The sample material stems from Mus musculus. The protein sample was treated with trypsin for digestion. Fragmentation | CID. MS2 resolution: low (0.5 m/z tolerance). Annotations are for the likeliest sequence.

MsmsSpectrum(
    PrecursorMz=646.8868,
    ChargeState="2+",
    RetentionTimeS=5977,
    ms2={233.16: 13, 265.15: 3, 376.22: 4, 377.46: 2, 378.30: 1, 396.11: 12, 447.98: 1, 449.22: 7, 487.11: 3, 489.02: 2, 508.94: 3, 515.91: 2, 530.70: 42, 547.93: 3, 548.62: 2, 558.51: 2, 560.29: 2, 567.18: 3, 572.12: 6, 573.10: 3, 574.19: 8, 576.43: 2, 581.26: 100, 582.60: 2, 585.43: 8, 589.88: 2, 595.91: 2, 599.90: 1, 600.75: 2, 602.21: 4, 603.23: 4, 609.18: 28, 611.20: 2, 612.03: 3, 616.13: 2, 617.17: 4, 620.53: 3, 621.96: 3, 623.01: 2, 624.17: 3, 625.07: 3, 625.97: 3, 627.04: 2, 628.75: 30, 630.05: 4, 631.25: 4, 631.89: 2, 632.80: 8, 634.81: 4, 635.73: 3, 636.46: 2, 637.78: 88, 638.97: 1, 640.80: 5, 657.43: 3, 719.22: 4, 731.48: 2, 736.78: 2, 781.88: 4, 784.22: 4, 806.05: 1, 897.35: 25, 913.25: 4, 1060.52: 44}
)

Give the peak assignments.
- 233.16: y2
- 396.11: y3
- 487.11: b3
- 574.19: b4
- 637.78: prec-H2O 2+
- 719.22: y6
- 784.22: b6
- 897.35: b7
- 1060.52: b8

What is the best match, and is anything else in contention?
(+229.16)-VSASPLLYTL, high, 99%

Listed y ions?
y2, y3 and y6.

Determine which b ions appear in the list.
b3, b4, b6, b7 and b8.

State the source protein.
Transferrin receptor protein 1 (Tfrc, Q62351), residues 499 to 508.